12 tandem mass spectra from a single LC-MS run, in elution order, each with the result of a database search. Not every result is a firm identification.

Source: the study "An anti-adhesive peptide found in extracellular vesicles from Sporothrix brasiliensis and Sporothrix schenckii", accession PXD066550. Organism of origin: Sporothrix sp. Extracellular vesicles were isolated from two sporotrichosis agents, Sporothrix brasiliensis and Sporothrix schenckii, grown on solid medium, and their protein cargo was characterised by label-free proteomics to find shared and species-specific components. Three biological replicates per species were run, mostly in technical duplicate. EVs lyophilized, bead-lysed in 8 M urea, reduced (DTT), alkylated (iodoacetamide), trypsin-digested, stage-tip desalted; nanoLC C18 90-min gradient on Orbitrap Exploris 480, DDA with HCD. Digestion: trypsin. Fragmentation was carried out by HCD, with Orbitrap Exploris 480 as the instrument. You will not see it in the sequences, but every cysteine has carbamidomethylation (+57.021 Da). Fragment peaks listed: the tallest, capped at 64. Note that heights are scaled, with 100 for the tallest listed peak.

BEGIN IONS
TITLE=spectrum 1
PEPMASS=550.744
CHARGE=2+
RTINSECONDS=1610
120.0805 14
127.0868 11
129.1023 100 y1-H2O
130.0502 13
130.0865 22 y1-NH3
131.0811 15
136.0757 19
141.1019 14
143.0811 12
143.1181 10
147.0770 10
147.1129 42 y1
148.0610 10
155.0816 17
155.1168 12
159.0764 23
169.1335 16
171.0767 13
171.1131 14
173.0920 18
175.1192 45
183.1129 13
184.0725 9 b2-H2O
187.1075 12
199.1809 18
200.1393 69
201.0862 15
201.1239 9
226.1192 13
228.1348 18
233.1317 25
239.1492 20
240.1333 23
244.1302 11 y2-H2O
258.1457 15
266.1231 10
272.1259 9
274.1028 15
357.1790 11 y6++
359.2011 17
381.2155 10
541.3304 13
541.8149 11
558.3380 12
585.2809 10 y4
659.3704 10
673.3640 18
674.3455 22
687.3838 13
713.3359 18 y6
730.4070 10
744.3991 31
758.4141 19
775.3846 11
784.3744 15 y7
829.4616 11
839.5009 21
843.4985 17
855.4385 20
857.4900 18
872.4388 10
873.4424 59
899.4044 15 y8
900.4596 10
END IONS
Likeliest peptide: (+43.01)-SADAGAHWDK 40%

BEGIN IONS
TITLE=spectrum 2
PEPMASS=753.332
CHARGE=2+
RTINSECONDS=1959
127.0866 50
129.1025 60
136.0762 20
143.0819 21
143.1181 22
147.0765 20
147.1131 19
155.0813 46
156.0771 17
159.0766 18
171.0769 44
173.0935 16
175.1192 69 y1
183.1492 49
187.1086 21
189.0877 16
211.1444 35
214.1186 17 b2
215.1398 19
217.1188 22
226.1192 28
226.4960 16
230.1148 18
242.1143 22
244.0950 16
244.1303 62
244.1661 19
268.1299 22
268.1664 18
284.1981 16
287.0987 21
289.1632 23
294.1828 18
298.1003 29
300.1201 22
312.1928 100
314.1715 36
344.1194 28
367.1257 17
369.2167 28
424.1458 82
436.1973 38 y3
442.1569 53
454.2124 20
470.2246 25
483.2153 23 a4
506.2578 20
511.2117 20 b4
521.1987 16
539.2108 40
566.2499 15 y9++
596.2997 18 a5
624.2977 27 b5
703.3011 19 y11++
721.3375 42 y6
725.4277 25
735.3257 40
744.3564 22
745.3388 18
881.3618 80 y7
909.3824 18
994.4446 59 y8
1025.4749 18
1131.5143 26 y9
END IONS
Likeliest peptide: VNCHLCGIDCTR isolated at M+1 99%
Mods: only the fixed ones | Elemental formula: C58H97N21O20S3

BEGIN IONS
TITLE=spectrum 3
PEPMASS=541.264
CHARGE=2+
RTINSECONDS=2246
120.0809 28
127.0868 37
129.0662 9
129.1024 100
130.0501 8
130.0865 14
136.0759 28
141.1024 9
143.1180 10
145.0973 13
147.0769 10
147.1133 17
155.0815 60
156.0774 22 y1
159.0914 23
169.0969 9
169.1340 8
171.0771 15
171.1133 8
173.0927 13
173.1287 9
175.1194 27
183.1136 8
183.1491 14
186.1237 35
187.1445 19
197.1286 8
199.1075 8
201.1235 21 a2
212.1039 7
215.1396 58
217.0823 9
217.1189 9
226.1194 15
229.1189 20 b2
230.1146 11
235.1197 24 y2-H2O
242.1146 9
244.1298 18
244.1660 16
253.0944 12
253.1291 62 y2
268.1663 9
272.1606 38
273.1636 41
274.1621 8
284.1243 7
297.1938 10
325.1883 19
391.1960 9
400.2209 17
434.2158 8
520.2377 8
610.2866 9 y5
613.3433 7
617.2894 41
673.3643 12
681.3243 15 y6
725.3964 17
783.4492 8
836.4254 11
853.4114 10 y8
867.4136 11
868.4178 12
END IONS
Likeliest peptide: LDTAADLEPH 75%

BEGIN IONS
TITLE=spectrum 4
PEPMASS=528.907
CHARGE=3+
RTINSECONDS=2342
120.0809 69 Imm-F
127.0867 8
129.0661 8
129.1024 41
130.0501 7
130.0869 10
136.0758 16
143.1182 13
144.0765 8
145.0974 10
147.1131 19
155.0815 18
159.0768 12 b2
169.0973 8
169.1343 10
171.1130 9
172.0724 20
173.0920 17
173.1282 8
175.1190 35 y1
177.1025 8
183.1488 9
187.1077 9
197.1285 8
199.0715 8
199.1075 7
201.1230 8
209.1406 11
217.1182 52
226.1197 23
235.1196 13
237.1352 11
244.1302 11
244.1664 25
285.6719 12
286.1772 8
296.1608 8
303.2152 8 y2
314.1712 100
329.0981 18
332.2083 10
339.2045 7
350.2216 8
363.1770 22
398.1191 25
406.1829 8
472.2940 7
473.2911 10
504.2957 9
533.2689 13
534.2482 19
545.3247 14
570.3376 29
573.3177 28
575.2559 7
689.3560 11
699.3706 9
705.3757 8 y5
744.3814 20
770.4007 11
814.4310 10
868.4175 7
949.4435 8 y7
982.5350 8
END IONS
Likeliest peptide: TGFEAEDECIEKR isolated at M+1 85%
Mods: only the fixed ones | Elemental formula: C65H102N18O26S

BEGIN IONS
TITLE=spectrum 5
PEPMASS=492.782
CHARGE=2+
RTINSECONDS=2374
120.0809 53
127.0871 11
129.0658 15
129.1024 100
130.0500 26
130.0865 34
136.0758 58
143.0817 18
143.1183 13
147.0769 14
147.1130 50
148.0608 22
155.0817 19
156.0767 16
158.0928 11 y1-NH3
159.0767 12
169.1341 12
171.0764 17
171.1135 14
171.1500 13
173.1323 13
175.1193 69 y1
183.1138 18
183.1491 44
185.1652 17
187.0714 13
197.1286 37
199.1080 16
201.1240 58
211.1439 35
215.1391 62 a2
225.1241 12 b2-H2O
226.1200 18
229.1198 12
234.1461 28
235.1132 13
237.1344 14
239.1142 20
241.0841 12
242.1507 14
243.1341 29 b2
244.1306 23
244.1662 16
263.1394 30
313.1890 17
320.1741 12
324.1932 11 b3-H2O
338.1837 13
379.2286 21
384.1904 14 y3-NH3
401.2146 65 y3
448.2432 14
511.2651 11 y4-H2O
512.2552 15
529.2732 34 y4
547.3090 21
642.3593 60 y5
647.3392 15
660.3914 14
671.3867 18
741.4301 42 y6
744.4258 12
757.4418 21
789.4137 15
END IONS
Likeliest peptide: ELVLQPER isolated at M+1 99%
Mods: none | Elemental formula: C43H74N12O14

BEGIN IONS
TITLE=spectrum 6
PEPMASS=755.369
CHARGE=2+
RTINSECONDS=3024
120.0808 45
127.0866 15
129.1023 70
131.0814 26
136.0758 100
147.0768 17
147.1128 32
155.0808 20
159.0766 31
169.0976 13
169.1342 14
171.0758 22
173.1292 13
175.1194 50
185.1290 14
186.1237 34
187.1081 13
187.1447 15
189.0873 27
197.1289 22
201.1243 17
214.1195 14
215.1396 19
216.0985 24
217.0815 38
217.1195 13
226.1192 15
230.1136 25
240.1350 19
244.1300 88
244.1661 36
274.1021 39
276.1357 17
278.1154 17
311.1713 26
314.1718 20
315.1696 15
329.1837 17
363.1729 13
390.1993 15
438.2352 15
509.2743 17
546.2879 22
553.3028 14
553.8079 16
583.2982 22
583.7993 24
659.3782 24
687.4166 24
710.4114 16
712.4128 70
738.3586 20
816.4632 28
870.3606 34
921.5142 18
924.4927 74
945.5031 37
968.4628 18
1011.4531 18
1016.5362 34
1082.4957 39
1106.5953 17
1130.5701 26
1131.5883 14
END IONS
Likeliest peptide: no reliable match

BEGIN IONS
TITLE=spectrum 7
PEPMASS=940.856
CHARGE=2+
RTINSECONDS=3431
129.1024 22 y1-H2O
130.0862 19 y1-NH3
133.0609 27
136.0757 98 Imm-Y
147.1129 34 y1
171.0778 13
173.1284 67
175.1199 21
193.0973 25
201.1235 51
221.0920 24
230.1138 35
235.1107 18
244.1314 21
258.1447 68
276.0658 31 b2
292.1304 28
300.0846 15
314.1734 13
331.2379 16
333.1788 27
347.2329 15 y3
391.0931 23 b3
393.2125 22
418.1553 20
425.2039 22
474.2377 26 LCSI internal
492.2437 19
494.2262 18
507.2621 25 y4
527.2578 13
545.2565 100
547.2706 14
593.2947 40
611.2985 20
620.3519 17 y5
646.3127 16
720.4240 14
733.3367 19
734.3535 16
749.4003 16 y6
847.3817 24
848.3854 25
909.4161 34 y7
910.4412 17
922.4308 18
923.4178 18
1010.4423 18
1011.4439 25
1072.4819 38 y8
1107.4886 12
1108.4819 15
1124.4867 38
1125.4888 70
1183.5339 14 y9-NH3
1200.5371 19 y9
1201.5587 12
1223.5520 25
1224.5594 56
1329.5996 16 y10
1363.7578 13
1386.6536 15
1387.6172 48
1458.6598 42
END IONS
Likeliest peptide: DCDCEQYCELCSIK isolated at M+1 99%
Mods: only the fixed ones | Elemental formula: C73H114N20O30S4

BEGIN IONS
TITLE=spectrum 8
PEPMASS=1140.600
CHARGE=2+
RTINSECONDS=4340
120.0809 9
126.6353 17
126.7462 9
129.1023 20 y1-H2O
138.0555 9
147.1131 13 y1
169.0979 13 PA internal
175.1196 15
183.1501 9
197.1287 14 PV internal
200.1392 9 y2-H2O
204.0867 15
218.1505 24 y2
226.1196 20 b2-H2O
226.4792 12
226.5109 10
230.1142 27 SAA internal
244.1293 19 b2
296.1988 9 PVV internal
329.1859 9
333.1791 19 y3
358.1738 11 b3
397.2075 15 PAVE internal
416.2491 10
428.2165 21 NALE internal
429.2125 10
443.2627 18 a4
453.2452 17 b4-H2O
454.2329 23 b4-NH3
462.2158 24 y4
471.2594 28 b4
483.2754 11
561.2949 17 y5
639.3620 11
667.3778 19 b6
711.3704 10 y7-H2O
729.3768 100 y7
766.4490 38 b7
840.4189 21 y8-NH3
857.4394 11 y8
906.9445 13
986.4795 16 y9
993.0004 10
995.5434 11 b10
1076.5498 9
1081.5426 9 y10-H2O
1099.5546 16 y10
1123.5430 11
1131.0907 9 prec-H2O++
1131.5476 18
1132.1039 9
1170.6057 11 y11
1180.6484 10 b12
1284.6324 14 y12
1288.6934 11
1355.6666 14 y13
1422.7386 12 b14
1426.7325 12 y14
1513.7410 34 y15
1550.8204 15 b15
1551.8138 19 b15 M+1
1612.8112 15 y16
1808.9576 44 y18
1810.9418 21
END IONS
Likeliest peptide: KDNLPVVSAANALEQPAVEDAK isolated at M+1 99%
Mods: none | Elemental formula: C98H163N27O35

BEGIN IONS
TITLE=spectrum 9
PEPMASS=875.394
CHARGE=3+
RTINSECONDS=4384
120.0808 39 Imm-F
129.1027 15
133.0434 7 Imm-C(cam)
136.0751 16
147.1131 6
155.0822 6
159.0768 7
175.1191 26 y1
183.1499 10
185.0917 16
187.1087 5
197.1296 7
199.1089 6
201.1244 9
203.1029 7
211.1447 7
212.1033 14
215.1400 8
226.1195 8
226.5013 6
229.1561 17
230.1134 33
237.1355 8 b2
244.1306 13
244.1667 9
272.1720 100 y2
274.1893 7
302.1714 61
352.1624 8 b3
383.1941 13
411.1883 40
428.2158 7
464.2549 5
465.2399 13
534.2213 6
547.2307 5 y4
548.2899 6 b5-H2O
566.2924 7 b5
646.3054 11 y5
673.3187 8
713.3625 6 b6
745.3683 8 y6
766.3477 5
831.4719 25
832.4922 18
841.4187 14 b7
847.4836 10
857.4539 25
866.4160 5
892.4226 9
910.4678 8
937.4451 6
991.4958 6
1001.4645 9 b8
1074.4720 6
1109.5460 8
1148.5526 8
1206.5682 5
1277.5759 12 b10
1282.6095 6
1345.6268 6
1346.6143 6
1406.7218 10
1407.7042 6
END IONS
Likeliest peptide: VHDLTFQCFEPNNQM(+15.99)VVCDPR isolated at M+2 98%
Mods: oxidation on M15 | Elemental formula: C111H168N32O36S3

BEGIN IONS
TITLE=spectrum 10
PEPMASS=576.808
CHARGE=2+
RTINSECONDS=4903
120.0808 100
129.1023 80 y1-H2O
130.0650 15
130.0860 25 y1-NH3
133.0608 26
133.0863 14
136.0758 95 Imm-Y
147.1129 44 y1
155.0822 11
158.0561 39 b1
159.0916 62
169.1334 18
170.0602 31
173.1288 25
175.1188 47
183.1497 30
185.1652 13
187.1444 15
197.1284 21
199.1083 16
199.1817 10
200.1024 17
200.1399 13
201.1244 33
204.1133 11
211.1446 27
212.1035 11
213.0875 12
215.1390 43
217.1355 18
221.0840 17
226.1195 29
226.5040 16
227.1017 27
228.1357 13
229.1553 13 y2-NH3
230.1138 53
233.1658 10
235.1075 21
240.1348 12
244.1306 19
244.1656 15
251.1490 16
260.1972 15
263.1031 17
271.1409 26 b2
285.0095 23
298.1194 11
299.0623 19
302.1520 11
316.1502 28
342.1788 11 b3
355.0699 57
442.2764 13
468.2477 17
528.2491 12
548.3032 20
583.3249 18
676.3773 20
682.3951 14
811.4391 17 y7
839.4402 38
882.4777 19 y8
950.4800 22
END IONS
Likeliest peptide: (+43.01)-NIAYMGTLVK 40%

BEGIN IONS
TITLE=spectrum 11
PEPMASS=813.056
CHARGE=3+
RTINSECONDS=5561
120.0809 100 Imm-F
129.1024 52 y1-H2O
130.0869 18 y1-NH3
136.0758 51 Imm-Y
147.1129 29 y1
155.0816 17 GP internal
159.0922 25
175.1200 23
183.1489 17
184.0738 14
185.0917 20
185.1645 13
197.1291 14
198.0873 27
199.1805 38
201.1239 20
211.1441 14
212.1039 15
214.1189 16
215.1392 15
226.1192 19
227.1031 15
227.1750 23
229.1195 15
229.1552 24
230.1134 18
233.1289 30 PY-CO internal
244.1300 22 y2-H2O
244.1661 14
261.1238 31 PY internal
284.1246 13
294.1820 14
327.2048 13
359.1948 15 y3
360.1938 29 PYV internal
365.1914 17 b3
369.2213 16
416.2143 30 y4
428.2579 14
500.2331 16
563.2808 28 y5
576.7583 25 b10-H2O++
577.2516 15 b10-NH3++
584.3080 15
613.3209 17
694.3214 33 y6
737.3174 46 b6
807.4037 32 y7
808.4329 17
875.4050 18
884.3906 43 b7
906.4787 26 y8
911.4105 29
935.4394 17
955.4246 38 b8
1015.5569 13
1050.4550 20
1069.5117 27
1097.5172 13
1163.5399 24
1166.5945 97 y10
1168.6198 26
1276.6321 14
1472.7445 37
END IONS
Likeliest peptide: (+43.01)-ALHQDEFANTTPYVIMFGPDK 90%
Mods: carbamylation on the N-terminus | Elemental formula: C110H161N27O34S

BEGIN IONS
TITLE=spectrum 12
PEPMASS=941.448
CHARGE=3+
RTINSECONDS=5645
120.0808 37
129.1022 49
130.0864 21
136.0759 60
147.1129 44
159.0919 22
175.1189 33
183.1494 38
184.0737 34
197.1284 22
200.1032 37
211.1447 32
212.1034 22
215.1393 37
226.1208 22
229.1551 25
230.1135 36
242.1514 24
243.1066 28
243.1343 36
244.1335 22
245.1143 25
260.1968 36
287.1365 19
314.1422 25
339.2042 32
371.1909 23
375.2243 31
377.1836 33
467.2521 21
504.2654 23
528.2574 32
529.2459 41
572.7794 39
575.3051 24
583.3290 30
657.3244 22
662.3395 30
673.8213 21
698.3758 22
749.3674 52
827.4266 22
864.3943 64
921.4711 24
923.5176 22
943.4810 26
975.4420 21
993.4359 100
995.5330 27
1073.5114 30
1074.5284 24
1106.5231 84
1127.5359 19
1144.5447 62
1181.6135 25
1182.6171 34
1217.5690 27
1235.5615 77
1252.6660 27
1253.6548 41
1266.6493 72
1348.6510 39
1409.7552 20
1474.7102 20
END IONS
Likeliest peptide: unidentified